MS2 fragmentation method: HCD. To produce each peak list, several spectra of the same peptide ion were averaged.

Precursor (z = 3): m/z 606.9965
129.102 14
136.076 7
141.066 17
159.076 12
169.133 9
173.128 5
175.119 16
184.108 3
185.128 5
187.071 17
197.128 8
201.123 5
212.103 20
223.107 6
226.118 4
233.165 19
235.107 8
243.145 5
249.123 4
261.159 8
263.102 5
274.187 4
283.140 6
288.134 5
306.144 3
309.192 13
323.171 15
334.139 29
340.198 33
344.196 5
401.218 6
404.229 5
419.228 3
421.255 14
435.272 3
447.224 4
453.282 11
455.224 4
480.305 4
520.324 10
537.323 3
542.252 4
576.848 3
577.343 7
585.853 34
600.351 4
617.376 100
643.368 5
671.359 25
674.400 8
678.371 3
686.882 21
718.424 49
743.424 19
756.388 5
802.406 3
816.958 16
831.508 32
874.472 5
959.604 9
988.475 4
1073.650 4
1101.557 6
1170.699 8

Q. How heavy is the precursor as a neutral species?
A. From (m/z − 1.00728) × 3 we get 1817.968 Da.

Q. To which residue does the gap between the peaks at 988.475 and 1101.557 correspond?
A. For a gap of 113.082, the match is leucine or isoleucine (L/I), with residue mass 113.084.

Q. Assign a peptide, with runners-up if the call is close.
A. ADFLSDPNKITPVFVR
Estimated confidence: very high

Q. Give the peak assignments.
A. a2 = 159.076, internal PV-28 = 169.133, internal LS-28 = 173.128, y1 = 175.119, internal PN-28 = 184.108, b2 = 187.071, internal PV = 197.128, internal LS = 201.123, internal PN = 212.103, internal FL-28 = 233.165, internal DF-28 = 235.107, internal NK = 243.145, internal FL = 261.159, internal DF = 263.102, y2 = 274.187, a3 = 306.144, y5(2+) = 309.192, b3 = 334.139, internal PNK = 340.198, internal PVF = 344.196, y3-17 = 404.229, a4 = 419.228, y3 = 421.255, b4 = 447.224, internal PNKI = 453.282, internal DPNK = 455.224, y8(2+) = 480.305, y4 = 520.324, y9(2+) = 537.323, y10-18(2+) = 576.848, y10-17(2+) = 577.343, y10(2+) = 585.853, y5-17 = 600.351, y5 = 617.376, y11(2+) = 643.368, y12-17(2+) = 678.371, y12(2+) = 686.882, y6 = 718.424, y13(2+) = 743.424, y14(2+) = 816.958, y7 = 831.508, y15(2+) = 874.472, y8 = 959.604, b9 = 988.475, y9 = 1073.650, b10 = 1101.557, y10 = 1170.699

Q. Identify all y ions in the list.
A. y1, y2, y3, y4, y5, y6, y7, y8, y9, y10, y11, y12, y13, y14 and y15.